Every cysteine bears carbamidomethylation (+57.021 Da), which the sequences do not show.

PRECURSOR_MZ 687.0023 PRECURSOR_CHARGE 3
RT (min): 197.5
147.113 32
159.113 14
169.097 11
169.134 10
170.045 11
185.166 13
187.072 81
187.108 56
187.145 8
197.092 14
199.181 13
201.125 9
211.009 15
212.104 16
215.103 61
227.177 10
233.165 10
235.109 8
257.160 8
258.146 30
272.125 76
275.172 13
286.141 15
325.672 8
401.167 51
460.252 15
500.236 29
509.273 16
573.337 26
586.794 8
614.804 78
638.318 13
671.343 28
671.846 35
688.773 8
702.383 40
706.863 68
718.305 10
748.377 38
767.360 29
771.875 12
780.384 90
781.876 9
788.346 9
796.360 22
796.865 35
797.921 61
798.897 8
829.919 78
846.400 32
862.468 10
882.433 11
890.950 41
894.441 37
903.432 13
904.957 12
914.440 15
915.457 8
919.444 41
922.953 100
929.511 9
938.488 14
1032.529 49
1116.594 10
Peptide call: (+27.99)-SVGEVM(+15.99)AIGRTFEESFQK
Certainty: 0.65
Could also be: S(+27.99)VGEVM(+15.99)AIGRTFEESFQK (confidence 0.20)
Protein match: Carbamoyl-phosphate synthase [ammonia], mitochondrial (Cps1, Q8C196)
Protein positions: 794-811
Protein's organism: Mus musculus
Fragment annotation under the best match:
147.113 32 = y1
159.113 14 = ?
169.097 11 = ?
169.134 10 = ?
170.045 11 = ?
185.166 13 = ?
187.072 81 = internal GE
187.108 56 = a2
187.145 8 = ?
197.092 14 = b2-H2O
199.181 13 = ?
201.125 9 = ?
211.009 15 = ?
212.104 16 = ?
215.103 61 = b2
227.177 10 = ?
233.165 10 = ?
235.109 8 = internal SF
257.160 8 = y2-H2O
258.146 30 = y2-NH3
272.125 76 = b3
275.172 13 = y2
286.141 15 = internal VGE
325.672 8 = ?
401.167 51 = b4
460.252 15 = ?
500.236 29 = b5
509.273 16 = y4
573.337 26 = ?
586.794 8 = ?
614.804 78 = y10++
638.318 13 = y5
671.343 28 = y11++
671.846 35 = y11++ 13C
688.773 8 = ?
702.383 40 = ?
706.863 68 = y12++
718.305 10 = b7
748.377 38 = ?
767.360 29 = y6
771.875 12 = y13-NH3++
780.384 90 = y13++
781.876 9 = ?
788.346 9 = ?
796.360 22 = ?
796.865 35 = ?
797.921 61 = y14-CH4SO++
798.897 8 = ?
829.919 78 = y14++
846.400 32 = ?
862.468 10 = ?
882.433 11 = ?
890.950 41 = y16-CH4SO++
894.441 37 = y15++
903.432 13 = ?
904.957 12 = ?
914.440 15 = y7
915.457 8 = ?
919.444 41 = ?
922.953 100 = y16++
929.511 9 = ?
938.488 14 = ?
1032.529 49 = ?
1116.594 10 = ?

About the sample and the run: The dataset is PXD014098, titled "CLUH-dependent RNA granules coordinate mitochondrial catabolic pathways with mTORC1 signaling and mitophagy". The sample was sourced from Mus musculus. The sample: material: primary hepatocytes; genotype: liver-specific Cluh knockout. Digestion was done with trypsin. Instrument: Q Exactive, HCD.